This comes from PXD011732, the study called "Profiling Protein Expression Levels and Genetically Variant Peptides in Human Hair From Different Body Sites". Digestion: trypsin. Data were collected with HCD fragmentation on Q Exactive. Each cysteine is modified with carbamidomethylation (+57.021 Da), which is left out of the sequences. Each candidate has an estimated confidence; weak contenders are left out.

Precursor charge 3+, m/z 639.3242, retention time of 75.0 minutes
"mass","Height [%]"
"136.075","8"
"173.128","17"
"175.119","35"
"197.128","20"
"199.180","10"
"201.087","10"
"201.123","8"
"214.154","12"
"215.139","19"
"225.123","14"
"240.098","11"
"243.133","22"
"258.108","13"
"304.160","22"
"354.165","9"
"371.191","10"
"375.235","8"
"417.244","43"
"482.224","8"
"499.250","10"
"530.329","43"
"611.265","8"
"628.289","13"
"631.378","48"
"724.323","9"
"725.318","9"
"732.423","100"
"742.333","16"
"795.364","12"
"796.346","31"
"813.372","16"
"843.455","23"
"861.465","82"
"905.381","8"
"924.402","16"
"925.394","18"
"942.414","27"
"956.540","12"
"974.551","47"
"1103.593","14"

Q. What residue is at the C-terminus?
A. R (arginine).

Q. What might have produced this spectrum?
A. QLEQENAELETTLLER
Conf.: 0.99
Other contenders: nothing close

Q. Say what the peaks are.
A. 175.119 [y1], 197.128 [TL-H2O internal], 201.087 [AE internal], 214.154 [a2], 215.139 [TL internal], 225.123 [b2-NH3], 240.098 [EQ-H2O internal], 243.133 [LE internal], 258.108 [EQ internal], 304.160 [y2], 354.165 [b3-NH3], 371.191 [b3], 417.244 [y3], 482.224 [b4-NH3], 499.250 [b4], 530.329 [y4], 611.265 [b5-NH3], 628.289 [b5], 631.378 [y5], 724.323 [b6-H2O], 732.423 [y6], 742.333 [b6], 795.364 [b7-H2O], 796.346 [b7-NH3], 813.372 [b7], 843.455 [y7-H2O], 861.465 [y7], 924.402 [b8-H2O], 925.394 [b8-NH3], 942.414 [b8], 956.540 [y8-H2O], 974.551 [y8], 1103.593 [y9]